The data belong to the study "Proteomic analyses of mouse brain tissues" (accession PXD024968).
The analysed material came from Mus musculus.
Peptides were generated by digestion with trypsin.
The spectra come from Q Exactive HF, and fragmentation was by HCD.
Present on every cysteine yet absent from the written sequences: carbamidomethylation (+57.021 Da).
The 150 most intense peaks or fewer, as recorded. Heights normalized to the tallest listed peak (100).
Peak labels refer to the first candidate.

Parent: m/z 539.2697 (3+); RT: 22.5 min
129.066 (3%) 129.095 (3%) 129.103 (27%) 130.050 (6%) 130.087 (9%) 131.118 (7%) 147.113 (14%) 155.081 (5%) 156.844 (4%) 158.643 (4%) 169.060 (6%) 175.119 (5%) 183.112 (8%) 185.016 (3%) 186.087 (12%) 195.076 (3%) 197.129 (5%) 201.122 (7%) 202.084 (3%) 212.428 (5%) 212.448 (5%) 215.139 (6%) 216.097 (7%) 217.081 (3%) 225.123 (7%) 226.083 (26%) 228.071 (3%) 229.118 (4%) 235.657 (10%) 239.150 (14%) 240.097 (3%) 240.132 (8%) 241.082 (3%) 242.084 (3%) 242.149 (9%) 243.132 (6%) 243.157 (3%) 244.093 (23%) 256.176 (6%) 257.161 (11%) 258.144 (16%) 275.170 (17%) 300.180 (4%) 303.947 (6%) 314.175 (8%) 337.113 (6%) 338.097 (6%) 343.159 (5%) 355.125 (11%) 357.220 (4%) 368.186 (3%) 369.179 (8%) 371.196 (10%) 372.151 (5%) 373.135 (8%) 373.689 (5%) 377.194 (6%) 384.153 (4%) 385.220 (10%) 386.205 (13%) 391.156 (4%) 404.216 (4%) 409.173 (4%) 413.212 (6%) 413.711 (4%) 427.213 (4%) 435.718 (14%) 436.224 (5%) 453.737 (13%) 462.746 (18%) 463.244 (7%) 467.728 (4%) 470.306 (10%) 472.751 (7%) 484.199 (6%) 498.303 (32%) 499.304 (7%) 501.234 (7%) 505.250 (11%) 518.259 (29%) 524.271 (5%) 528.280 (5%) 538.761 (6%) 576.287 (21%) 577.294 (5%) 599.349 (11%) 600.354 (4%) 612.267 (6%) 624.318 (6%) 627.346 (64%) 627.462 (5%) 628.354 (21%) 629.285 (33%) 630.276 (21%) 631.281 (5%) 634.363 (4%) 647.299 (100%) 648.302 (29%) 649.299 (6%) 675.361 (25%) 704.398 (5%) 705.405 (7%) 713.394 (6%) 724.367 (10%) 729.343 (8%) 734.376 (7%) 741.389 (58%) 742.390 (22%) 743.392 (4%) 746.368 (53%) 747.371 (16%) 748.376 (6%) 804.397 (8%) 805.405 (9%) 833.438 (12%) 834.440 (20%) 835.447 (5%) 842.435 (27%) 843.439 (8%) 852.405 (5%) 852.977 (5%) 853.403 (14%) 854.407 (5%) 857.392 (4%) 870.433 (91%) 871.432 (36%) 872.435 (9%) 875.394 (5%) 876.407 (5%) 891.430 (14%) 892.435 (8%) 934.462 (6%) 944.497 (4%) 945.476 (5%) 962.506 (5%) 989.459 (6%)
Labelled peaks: 147.113 (y1), 275.170 (y2), 404.216 (y3), 518.259 (y4), 647.299 (y5), 746.368 (y6), 373.689 (y6(2+)), 989.459 (y8), 256.176 (b2), 385.220 (b3), 498.303 (b4), 627.346 (b5), 314.175 (b5(2+)), 741.389 (b6), 371.196 (b6(2+)), 870.433 (b7), 435.718 (b7(2+)), 129.103 (y1-H2O), 130.087 (y1-NH3), 257.161 (y2-H2O), 258.144 (y2-NH3), 386.205 (y3-H2O), 501.234 (y4-NH3), 629.285 (y5-H2O), 630.276 (y5-NH3), 729.343 (y6-NH3), 857.392 (y7-H2O), 239.150 (b2-NH3), 724.367 (b6-NH3), 853.403 (b7-NH3), 357.220 (a3), 470.306 (a4), 599.349 (a5), 713.394 (a6), 842.435 (a7), 201.122 (int. EV-CO), 215.139 (int. EL-CO), 216.097 (int. EN-CO), 225.123 (int. EL-H2O), 226.083 (int. EN-H2O), 229.118 (int. EV), 243.132 (int. EL), 244.093 (int. EN), 343.159 (int. NEV), 355.125 (int. ENE-H2O), 372.151 (int. NEQ), 373.135 (int. ENE), 528.280 (int. RELE), 436.224 (b7(2+) isotope), 499.304 (b4 isotope), 600.354 (a5 isotope), 628.354 (b5 isotope), 631.281 (y5-NH3 isotope), 648.302 (y5 isotope), 649.299 (y5 2nd isotope), 742.390 (b6 isotope), 743.392 (b6 2nd isotope), 747.371 (y6 isotope), 748.376 (y6 2nd isotope), 843.439 (a7 isotope), 854.407 (b7-NH3 isotope), 871.432 (b7 isotope), 872.435 (b7 2nd isotope)
Match: VRELENEVENEQK, probability 99%
PTMs: none
Chemical formula: C66H110N20O27
Theoretical neutral mass: 1614.7849 Da
Precursor error: +1.4 ppm
Matched intensity: 69%
Species: Mus musculus
Observed mass: 1614.787 Da
Order taken from the database: V1-R2